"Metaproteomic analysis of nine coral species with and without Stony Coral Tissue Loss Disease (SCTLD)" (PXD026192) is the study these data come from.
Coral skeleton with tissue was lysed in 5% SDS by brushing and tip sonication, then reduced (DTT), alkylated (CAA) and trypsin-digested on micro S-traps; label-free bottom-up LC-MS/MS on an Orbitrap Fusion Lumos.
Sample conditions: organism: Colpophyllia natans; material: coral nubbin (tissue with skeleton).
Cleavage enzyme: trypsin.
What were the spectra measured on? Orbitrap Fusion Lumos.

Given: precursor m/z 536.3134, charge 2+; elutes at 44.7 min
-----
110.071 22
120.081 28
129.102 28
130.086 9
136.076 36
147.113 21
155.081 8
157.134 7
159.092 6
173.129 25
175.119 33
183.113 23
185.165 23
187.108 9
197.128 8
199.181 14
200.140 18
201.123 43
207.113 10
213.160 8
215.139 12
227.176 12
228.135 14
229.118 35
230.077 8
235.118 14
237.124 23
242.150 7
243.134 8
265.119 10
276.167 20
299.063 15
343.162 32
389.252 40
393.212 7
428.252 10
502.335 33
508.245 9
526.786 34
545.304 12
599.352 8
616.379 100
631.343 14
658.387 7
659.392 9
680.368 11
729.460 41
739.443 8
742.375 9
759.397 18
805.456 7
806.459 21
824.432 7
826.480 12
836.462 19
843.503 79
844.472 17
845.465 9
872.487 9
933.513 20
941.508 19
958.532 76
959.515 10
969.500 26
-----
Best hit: LDNLNILTR (confidence 0.99)
Mods: none
Formula: C46H82N14O15
Theoretical neutral mass: 1070.6084 Da
Precursor mass error: +3.6 ppm
Residues whose order the peaks leave open: none
Peak annotations: 175.119: y1, 197.128: int. LT-H2O, 199.181: int. IL-CO, 200.140: int. NL-CO, 201.123: a2, 215.139: int. LT, 227.176: int. IL, 228.135: int. NL, 229.118: b2, 230.077: int. DN, 276.167: y2, 343.162: b3, 389.252: y3, 502.335: y4, 599.352: y5-NH3, 616.379: y5, 729.460: y6, 826.480: y7-NH3, 843.503: y7, 941.508: y8-NH3, 958.532: y8